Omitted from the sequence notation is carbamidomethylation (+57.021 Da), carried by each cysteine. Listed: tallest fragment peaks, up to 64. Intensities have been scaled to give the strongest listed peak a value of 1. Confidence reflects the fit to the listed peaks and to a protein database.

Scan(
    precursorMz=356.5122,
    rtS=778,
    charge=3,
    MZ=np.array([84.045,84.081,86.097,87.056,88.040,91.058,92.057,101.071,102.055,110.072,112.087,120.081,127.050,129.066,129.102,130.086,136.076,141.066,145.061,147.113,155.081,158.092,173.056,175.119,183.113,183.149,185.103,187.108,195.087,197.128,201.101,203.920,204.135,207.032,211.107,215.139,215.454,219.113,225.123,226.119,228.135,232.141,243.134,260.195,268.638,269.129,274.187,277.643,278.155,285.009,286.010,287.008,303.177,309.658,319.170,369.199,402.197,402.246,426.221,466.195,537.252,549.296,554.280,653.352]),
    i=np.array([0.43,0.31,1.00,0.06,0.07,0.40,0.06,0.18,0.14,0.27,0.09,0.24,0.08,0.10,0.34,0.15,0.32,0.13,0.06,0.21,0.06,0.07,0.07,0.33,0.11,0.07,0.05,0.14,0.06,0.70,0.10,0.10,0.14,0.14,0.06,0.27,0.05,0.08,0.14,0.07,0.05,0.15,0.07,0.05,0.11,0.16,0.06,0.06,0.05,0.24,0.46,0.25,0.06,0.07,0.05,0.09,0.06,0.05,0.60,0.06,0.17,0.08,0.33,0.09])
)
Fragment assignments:
- y1, 175.119
- y2, 232.141
- y3, 369.199
- y3²⁺, 185.103
- y4, 426.221
- y5, 554.280
- y5²⁺, 277.643
- y6, 653.352
- b2, 243.134
- y1-NH3, 158.092
- y5-NH3, 537.252
- y5-NH3²⁺, 269.129
- b2-H2O, 225.123
- a1, 102.055
- a2, 215.139
- Imm-E-H2O, 84.045
- Imm-L/I, 86.097
- Imm-D, 88.040
- Imm-Q, 101.071
- Imm-H, 110.072
- Imm-R-NH3, 112.087
Top hit: ELGDVQGHGR
Probability correct: 99%
Intensity explained: 44%
Bonds covered: 7 of 9
Organism: Homo sapiens
Stretches of unproven order: E1-L2, G3-D4

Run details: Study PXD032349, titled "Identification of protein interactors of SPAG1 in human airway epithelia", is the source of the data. Source species: Homo sapiens. The protease here was trypsin. Data were collected with HCD fragmentation on Q Exactive HF.